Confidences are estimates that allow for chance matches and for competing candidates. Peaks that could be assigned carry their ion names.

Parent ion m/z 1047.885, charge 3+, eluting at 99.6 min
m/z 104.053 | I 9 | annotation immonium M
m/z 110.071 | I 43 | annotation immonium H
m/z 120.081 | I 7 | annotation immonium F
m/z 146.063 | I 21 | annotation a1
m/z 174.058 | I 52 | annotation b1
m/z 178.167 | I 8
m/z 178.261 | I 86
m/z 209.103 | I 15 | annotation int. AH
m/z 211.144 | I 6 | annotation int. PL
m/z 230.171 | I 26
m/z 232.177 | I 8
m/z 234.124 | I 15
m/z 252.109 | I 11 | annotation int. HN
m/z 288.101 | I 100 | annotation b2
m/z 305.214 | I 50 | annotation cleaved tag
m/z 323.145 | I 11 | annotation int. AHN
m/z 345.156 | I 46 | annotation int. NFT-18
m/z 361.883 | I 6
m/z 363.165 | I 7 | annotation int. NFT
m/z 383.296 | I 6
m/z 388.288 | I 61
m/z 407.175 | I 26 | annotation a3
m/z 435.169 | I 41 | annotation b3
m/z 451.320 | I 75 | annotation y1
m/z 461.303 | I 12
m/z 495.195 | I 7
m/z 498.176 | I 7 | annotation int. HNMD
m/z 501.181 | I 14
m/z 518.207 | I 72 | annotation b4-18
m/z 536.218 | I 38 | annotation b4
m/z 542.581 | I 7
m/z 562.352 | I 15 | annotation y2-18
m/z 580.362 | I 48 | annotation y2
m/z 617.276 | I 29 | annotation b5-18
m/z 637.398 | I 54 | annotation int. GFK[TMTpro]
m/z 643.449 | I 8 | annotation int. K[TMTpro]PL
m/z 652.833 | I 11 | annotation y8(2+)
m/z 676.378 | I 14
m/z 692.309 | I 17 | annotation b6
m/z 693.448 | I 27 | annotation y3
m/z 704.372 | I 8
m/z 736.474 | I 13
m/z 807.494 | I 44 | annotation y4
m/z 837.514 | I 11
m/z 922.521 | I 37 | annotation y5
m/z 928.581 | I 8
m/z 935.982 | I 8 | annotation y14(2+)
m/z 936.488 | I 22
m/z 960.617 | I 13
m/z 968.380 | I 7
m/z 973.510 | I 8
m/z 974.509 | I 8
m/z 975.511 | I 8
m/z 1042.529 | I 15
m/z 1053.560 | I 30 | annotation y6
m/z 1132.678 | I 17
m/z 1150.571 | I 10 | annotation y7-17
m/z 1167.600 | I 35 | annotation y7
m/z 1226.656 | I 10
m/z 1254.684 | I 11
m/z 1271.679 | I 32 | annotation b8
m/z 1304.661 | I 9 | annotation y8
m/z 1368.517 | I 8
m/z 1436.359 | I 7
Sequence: [Acetyl]-MNFTVGFK[TMTpro]PLLGDAHNMDNLEK[TMTpro], probability 99%
Theoretical neutral mass: 3140.6284 Da; Cleavages seen: 14 of 21; From protein: Tripartite motif-containing protein 54 (Trim54, Q9ERP3); Precursor neutral mass: 3140.633 Da

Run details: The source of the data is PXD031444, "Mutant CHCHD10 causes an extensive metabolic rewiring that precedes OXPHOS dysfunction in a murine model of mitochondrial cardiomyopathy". The sample analysed here came from Mus musculus. Proteolysis: trypsin. Setup: Orbitrap Fusion Lumos, HCD.